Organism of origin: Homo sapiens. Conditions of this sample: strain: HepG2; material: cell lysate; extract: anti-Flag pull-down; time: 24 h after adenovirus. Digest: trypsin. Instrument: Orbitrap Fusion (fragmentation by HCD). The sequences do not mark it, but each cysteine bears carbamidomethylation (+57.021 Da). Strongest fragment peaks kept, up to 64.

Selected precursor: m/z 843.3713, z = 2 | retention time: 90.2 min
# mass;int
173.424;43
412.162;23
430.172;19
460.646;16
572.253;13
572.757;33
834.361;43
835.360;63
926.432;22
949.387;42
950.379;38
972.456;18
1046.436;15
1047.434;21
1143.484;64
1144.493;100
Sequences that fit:
1. EWNLPPN(deam)APACMER (confidence 40%)
Neutral mass: 1684.728 Da
Peak annotations: y10 at 1143.484; b7-NH3 at 835.360; y7 at 834.361; y8 at 949.387; b3-H2O at 412.162; b3 at 430.172; y9 at 1046.436; y10++ at 572.253